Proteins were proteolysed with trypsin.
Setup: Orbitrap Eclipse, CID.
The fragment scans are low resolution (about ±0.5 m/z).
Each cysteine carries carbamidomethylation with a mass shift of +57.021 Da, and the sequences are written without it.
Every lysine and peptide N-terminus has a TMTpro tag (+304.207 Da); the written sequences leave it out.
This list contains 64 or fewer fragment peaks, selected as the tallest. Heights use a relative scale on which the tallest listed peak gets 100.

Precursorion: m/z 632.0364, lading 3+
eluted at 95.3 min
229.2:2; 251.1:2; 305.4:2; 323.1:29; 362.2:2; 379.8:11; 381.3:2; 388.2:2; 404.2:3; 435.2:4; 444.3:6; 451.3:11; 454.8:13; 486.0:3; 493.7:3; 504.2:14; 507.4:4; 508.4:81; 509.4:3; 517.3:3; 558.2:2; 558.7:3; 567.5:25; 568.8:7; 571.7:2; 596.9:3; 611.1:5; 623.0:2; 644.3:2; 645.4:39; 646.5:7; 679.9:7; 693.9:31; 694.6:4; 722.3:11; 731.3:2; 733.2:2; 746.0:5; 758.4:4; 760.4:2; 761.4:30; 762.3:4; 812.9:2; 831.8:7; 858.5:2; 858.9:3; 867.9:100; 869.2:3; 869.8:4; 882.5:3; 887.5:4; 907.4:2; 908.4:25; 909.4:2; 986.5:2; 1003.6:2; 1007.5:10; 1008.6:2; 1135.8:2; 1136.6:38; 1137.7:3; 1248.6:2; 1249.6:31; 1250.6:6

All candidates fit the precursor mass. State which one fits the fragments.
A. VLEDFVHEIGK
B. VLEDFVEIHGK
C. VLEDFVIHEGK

The answer is B.

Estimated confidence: 0.99
Peak annotations: 323.1 is y3^2, 379.8 is y4^2, 404.2 is b1, 444.3 is y5^2, 451.3 is y1, 454.8 is b5^2, 493.7 is y6^2, 504.2 is b6^2, 508.4 is y2, 509.4 is y2 13C, 517.3 is b2, 567.5 is y7^2, 568.8 is b7^2, 645.4 is y3, 693.9 is b9^2, 722.3 is b10^2, 746.0 is y10^2, 758.4 is y4, 761.4 is b4, 762.3 is b4 13C, 887.5 is y5, 908.4 is b5, 909.4 is b5 13C, 986.5 is y6, 1007.5 is b6, 1008.6 is b6 13C, 1136.6 is b7, 1137.7 is b7 13C, 1249.6 is b8, 1250.6 is b8 13C